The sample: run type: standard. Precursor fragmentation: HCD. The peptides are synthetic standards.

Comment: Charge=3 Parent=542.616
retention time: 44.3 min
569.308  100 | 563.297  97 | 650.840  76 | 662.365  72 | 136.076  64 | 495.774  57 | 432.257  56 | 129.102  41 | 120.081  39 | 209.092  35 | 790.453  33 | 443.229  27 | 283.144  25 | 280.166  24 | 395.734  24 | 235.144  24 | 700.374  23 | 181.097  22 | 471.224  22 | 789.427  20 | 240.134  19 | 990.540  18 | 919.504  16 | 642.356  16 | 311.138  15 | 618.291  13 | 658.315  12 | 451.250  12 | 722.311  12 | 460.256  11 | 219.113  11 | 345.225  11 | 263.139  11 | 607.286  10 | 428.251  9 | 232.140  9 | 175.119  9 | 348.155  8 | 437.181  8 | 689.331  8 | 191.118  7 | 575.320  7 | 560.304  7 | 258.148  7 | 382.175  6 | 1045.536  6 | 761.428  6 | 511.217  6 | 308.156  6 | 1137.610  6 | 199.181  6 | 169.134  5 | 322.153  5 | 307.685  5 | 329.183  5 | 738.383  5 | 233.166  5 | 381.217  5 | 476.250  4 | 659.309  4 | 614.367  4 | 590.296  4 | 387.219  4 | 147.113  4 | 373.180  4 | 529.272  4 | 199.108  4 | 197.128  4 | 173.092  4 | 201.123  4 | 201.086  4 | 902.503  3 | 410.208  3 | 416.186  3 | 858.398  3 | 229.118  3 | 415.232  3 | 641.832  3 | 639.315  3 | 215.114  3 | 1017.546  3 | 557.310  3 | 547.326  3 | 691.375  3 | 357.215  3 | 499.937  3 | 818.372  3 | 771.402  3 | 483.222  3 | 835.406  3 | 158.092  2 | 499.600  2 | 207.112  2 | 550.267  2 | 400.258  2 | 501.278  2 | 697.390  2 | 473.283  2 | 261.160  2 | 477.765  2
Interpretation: EPVYFAEKVMSLGR [secure, 99%]
Modifications: none; Elemental formula: C74H116N18O21S; Calculated mass: 1624.8283 Da; Backbone bonds with an ion: 13 of 13
Fragment matches: 120.081: immonium F, 136.076: immonium Y, 158.092: y1-NH3, 169.134: int. PV-CO, 173.092: int. AE-CO, 175.119: y1, 191.118: int. FA-CO, 197.128: int. PV, 199.108: a2, 201.086: int. AE, 201.123: int. SL, 209.092: b2-H2O, 215.114: y2-NH3, 219.113: int. FA, 232.140: y2, 235.144: int. VY-CO, 263.139: int. VY, 283.144: int. YF-CO, 311.138: int. YF, 329.183: int. AEK, 345.225: y3, 348.155: int. FAE, 357.215: int. EKV, 382.175: int. YFA, 387.219: y7-NH3 2+, 395.734: y7 2+, 410.208: int. VYF, 415.232: y4-NH3, 428.251: int. AEKV, 432.257: y4, 451.250: y8-H2O 2+, 460.256: y8 2+, 471.224: b4-H2O, 476.250: int. FAEK, 495.774: y9 2+, 499.600: y13 3+, 499.937: y13 3+ 13C, 511.217: int. YFAE, 560.304: y10-H2O 2+, 563.297: y5, 569.308: y10 2+, 618.291: b5-H2O, 641.832: y11-H2O 2+, 650.840: y11 2+, 662.365: y6, 689.331: b6-H2O, 691.375: y12-H2O 2+, 700.374: y12 2+, 818.372: b7-H2O, 919.504: y8, 990.540: y9, 1045.536: b9-H2O, 1137.610: y10